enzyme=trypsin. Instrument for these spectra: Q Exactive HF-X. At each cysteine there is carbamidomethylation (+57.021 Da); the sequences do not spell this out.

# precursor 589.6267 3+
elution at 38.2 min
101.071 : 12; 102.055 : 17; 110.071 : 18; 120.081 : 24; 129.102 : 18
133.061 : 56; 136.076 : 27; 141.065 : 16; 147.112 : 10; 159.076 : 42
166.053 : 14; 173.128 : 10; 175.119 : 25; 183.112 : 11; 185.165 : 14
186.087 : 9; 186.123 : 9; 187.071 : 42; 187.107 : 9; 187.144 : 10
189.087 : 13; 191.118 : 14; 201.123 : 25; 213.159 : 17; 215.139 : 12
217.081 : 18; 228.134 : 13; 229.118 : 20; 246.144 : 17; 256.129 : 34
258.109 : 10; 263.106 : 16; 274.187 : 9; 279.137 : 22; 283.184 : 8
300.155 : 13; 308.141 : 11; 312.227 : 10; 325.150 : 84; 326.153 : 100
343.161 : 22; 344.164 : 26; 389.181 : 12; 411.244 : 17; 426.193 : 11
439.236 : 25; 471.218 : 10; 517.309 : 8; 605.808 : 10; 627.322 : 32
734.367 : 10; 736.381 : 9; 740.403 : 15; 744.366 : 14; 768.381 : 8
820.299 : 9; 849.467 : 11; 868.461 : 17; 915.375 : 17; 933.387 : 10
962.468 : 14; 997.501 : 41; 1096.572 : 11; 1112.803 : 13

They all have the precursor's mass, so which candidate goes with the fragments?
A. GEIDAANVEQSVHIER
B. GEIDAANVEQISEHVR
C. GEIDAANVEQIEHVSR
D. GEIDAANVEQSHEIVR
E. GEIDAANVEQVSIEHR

B

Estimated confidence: 0.99
Interpreted peaks: 175.12 (y1), 274.19 (y2), 411.24 (y3), 627.32 (y5), 740.40 (y6), 868.46 (y7), 997.50 (y8), 1096.57 (y9), 605.81 (y10 2+), 734.37 (y13 2+), 187.07 (b2), 300.16 (b3), 159.08 (a2), 258.11 (int(DAA)), 325.15 (int(NVE-H2O)), 343.16 (int(NVE)), 471.22 (int(NVEQ)), 101.07 (Imm-Q), 102.06 (Imm-E), 110.07 (Imm-H)